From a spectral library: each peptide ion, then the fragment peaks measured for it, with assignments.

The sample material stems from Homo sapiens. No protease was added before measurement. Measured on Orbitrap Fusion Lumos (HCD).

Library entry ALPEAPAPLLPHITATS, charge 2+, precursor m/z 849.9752
141.102=0.03 = int AP-CO
157.134=0.11 = a2
169.097=0.07 = int AP
178.221=0.04
185.128=0.05 = b2
199.108=0.15 = int PE-CO
207.098=0.05 = y2
211.144=0.04 = int LP
227.103=0.59 = int PE
235.119=0.11 = int PH
240.134=0.07 = int APA
244.129=0.07
298.139=1.00 = int PEA
298.159=0.04
336.256=0.03
348.202=0.07 = int LPH
369.177=0.18 = int EAPA
379.234=0.06 = int PAPL
411.224=0.08 = b4
438.235=0.04
449.251=0.04 = int PHIT
454.267=0.19 = a5
466.229=0.13 = int PEAPA
482.261=0.12 = b5
492.317=0.09 = int PAPLL
512.285=0.05
516.296=0.03 = y10-H2O++
520.287=0.08 = int PHITA
525.302=0.06 = y10++
568.825=0.03
603.322=0.03
609.349=0.05 = y12++
621.339=0.07 = int PHITAT
629.327=0.04 = y6
645.864=0.04
654.870=0.04
671.426=0.07 = int PLLPHI
676.367=0.04
708.368=0.05 = y7-H2O
726.377=0.58 = y7
748.906=0.04 = y15-H2O++
757.913=0.16 = y15++
772.472=0.03
789.448=0.12
839.529=0.11
840.521=0.05
843.511=0.06
940.560=0.07
944.557=0.06
993.585=0.04
1011.594=0.11
1023.559=0.04
1049.598=0.42 = y10
1094.637=0.03
1112.643=0.07
1120.635=0.07 = y11
1136.647=0.05
1199.676=0.04 = y12-H2O
1217.687=0.89 = y12
1217.847=0.03
1288.722=0.15 = y13
1417.769=0.04 = y14
1418.764=0.04 = y14 isotope
1514.819=0.07 = y15
Posterior probability: 0.99

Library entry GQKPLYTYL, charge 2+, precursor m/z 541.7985
118.086=0.04
120.081=0.08
129.102=0.25
132.102=0.21 = y1
133.065=0.05
136.076=1.00 = imm Y
166.087=0.04
169.061=0.06 = b2-NH3
182.081=0.06
183.149=0.04
186.087=0.08 = b2
197.129=0.05
199.180=0.12
201.124=0.04
205.118=0.10
211.144=0.08
227.176=0.04
230.081=0.04
237.123=0.14
246.018=0.07
249.160=0.18
264.029=0.14
265.118=0.10
277.155=0.06 = y2-H2O
282.018=0.06
288.029=0.30
295.165=0.34 = y2
314.044=0.05
368.068=0.04
374.207=0.08 = int PLY
378.076=0.83
401.239=0.03
453.248=0.07
457.246=0.06
475.255=0.10 = int PLYT
477.245=0.04
502.303=0.06 = int KPLY
506.125=0.27
524.141=0.24
524.320=0.06 = b5
563.284=0.03
603.350=0.12
607.348=0.07
620.308=0.05
638.318=0.04 = int PLYTY
658.395=0.05
680.436=0.06
681.438=0.13
687.383=0.15 = b6
694.378=0.06
753.395=0.05
766.413=0.05
769.407=0.07 = y6
770.419=0.27 = b7-H2O
771.407=0.10 = b7-NH3
771.476=0.05
787.410=0.07
788.430=0.39 = b7
807.461=0.20
857.441=0.07
877.559=0.08
897.509=0.13 = y7
933.484=0.05 = b8-H2O
951.493=0.12 = b8
Posterior probability: 0.99

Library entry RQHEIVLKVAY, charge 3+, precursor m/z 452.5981
110.071=0.17 = imm H
120.081=0.72
129.102=0.89
130.086=0.09
132.102=0.12
136.076=0.41 = imm Y
143.118=0.09
165.055=0.23
165.066=0.09
166.086=0.43
173.128=0.09
178.218=0.07
182.081=0.49 = y1
184.073=0.22
197.619=0.11
201.124=0.08
205.064=0.09
211.616=0.08 = b3++
226.118=0.10
226.155=0.08
230.150=0.12
233.165=0.13
242.186=0.16
243.134=0.08
248.160=0.27
253.118=0.11 = y2
262.141=0.14
267.134=0.21 = b4-H2O++
276.138=0.40 = b4++
281.150=0.09
297.192=0.10
306.111=0.11
311.107=0.08
318.681=0.10
318.697=0.07
325.187=0.13
332.679=0.16 = b5++
367.223=0.23
382.214=0.10 = b6++
388.219=1.00
414.210=0.07
422.226=0.28 = b3
434.208=0.20
440.322=0.10 = int VLKV
469.250=0.10
480.281=0.08 = y4
497.346=0.10
509.308=0.12
539.327=0.18
551.268=0.27 = b4
584.827=0.11
593.368=0.08 = y5
606.337=0.18
608.378=0.09
625.403=0.32
636.381=0.11
664.355=0.13 = b5
692.363=0.08
724.472=0.13
763.421=0.15 = b6
774.430=0.09
792.464=0.10
846.533=0.09
876.506=0.16 = b7
Posterior probability: 0.99

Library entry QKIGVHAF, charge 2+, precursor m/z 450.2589
110.071=0.41 = imm H
120.081=0.20 = imm F
128.082=0.06
129.102=1.00
136.076=0.05
166.086=0.47 = y1
209.103=0.30 = int HA
222.124=0.22
237.123=0.40 = y2
237.135=0.06 = int VH
239.150=0.55 = b2-H2O
240.134=0.92 = b2-NH3
270.181=0.07 = int IGV
276.146=0.10
286.687=0.05
294.156=0.39 = int GVH
300.685=0.06
309.198=0.40
309.689=0.37
314.190=0.06
322.206=0.05
323.195=0.79 = b6-H2O++
323.689=0.42 = b6-NH3++
325.223=0.10
335.208=0.16
336.203=0.05
337.198=0.05
344.716=0.45
353.218=0.32 = b3-NH3
356.171=0.05 = y3-H2O
358.714=0.50 = b7-H2O++
365.193=0.43 = int GVHA
367.719=0.21 = b7++
368.215=0.11
370.246=0.07 = b3
374.182=0.68 = y3
379.245=0.18
386.230=0.09 = y7++
407.240=0.32 = int IGVH
410.238=0.05 = b4-NH3
441.253=0.75 = prec-H2O++
473.252=0.09 = y4
478.278=0.33
480.329=0.06
481.313=0.09
495.237=0.05
508.324=0.12 = b5-H2O
509.307=0.13 = b5-NH3
512.263=0.05
530.273=0.73 = y5
533.282=0.05
579.362=0.09
597.372=0.05
604.319=0.05
617.389=0.08
618.372=0.15
625.346=0.06
643.357=0.80 = y6
645.384=0.18 = b6-H2O
646.368=0.34 = b6-NH3
689.410=0.05
717.406=0.10 = b7-NH3
735.416=0.07
771.452=0.11 = y7
Posterior probability: 0.99

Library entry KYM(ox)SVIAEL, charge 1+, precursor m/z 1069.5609
111.890=0.11
112.651=0.10
116.973=0.11
118.109=0.10
126.055=0.13
129.102=0.31
132.622=0.11
135.413=0.11
136.076=0.14 = imm Y
136.632=0.12
138.055=0.29
143.459=0.13
168.065=0.17
171.076=0.22
178.219=0.46
186.940=0.14
204.087=0.23
206.924=0.15
228.098=0.16
288.344=0.16
292.166=0.23 = b2
293.534=0.16
311.106=0.21
334.142=0.34 = int M(ox)SV
336.256=0.19
380.101=0.16
383.229=0.22
415.197=0.19
419.748=0.17
421.189=0.28
439.201=0.36 = b3
447.228=0.19 = int M(ox)SVI
479.196=0.23
484.005=0.16
533.311=0.34
543.291=0.27
561.304=0.33 = b5-CH4SO
579.295=0.19
597.307=0.50 = a5
607.292=0.47 = b5-H2O
608.458=0.16
625.301=0.53 = b5
646.391=0.21
674.387=0.59 = b6-CH4SO
696.341=0.20
710.394=0.32
720.375=0.21 = b6-H2O
721.359=0.18 = b6-NH3
738.377=0.23 = b6
745.422=0.35 = b7-CH4SO
809.418=0.34 = b7
874.471=0.26
938.460=0.27 = b8
956.476=0.19
980.675=0.29
1005.561=1.00 = prec-CH4SO
Posterior probability: 0.99